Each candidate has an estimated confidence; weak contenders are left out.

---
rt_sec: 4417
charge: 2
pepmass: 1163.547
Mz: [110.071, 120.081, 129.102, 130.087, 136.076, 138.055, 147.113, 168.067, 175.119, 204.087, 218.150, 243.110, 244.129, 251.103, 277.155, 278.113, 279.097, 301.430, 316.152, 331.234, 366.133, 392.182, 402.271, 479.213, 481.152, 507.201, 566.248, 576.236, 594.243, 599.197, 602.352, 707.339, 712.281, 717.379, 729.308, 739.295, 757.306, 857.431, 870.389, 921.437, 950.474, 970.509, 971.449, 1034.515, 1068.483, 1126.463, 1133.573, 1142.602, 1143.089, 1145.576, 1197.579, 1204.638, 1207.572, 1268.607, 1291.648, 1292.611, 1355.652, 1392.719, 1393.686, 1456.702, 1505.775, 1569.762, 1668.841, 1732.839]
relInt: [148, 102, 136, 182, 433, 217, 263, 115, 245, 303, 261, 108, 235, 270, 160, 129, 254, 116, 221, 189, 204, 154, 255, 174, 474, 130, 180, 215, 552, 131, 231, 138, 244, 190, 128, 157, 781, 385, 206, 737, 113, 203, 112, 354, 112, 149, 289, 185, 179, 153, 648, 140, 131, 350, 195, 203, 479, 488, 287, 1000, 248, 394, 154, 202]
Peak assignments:
- 147.113: y1
- 218.150: y2
- 331.234: y3
- 402.271: y4
- 602.352: y6
- 717.379: y7
- 921.437: y9
- 1034.515: y10
- 1197.579: y11
- 1268.607: y12
- 1355.652: y13
- 1456.702: y14
- 1732.839: y16
- 279.097: b2
- 366.133: b3
- 481.152: b4
- 594.243: b5
- 757.306: b6
- 870.389: b7
- 129.102: y1-H2O
- 130.087: y1-NH3
- 857.431: y9-CH4SO
- 1291.648: y13-CH4SO
- 1668.841: y16-CH4SO
- 576.236: b5-H2O
- 739.295: b6-H2O
- 251.103: a2
- 566.248: a5
- 729.308: a6
- 277.155: int LY
- 316.152: int SDL
- 392.182: int DLY
- 479.213: int YSDL
- 136.076: imm. Y
Proposed peptide: DYSDLYITSAYIGM[Oxidation]DAEALAK [0.99]
Modified residues: oxidation on M14 | Formula: C103H156N22O37S | Calculated mass: 2325.0722 Da | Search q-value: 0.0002 | Protein match: Regucalcin (rgn, Q6TLF6) | Position in protein: 250-270 | Measured neutral mass: 2325.079 Da | Order not fixed by the main ion series: D1-Y2, G13-M14, A16-E17

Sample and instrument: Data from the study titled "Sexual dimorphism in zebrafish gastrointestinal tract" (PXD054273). Organism(s): Danio rerio. Conditions of this sample: material: gastrointestinal tract. The protease used was trypsin. Instrument: Q Exactive HF, HCD.